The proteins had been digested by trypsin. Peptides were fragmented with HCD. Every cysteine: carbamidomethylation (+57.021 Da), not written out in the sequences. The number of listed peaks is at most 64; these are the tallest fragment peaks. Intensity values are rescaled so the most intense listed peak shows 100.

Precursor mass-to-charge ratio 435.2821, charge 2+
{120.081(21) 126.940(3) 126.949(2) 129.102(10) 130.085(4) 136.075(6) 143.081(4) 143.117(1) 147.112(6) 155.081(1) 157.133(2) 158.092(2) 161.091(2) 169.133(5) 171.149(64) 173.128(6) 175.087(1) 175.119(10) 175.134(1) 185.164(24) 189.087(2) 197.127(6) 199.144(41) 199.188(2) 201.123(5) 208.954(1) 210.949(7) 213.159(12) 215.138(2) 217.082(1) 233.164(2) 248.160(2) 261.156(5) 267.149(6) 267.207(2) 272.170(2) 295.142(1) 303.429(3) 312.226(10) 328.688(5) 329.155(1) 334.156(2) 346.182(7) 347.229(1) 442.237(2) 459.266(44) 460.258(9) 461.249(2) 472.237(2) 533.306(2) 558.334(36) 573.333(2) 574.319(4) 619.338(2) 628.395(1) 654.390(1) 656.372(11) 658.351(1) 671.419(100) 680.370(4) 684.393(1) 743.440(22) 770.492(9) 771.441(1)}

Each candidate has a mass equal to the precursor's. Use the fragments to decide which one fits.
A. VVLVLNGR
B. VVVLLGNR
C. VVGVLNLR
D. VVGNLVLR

A, peptide VVLVLNGR.

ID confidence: 99%
Fragment annotation: 175.119 y1, 346.182 y3, 459.266 y4, 558.334 y5, 671.419 y6, 770.492 y7, 199.144 b2, 312.226 b3, 158.092 y1-NH3, 329.155 y3-NH3, 442.237 y4-NH3, 654.390 y6-NH3, 171.149 a2, 185.164 int(VL-CO), 213.159 int(VL)